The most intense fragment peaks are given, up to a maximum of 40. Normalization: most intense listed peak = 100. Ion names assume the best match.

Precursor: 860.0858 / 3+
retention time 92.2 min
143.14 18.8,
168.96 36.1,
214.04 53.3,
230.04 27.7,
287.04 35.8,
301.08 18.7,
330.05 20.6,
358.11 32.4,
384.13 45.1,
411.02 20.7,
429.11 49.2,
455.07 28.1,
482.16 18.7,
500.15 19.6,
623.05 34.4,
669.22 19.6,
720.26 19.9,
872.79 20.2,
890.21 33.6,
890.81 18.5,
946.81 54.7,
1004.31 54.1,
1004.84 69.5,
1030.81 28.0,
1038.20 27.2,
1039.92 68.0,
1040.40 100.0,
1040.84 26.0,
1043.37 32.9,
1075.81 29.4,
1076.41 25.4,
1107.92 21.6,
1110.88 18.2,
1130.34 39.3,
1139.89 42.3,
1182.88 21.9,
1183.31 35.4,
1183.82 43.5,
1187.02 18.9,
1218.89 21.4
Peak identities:
890.21	y19^2
946.81	y20^2 +L
1004.84	y21^2 +D
1040.40	y22^2 +A
1075.81	y23^2 +A
1110.88	y24^2 +A
1139.89	y25^2 +G
1183.31	y26^2 +S
1218.89	y27^2 +A
143.14	b2 +AA
214.04	b3 +A
301.08	b4 +S
358.11	b5 +G
429.11	b6 +A
500.15	b7 +A
411.02	b6-H2O
482.16	b7-H2O
330.05	a5
Candidate: AAASGAAADLSAAADKAKAEAGSAM(+15.99)ADAK
Assignment confidence: 0.90
Explained intensity: 49% | Bond coverage: 9 of 28 | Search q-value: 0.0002 | Protein's organism: Cupriavidus necator | Order not fixed by the main ion series: S11-K29

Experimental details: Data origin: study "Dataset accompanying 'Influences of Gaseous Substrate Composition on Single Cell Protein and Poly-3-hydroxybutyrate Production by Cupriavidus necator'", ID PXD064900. The analysed material came from Cupriavidus necator H16. Recorded for this sample: strain: H16 (ATCC 17699); material: cell pellet; medium: defined minimal medium DSM 55 modified. For digestion, trypsin was used. The mass spectrometer used for acquisition was Orbitrap Fusion Lumos. Expect fragment mass errors of up to 0.5 m/z.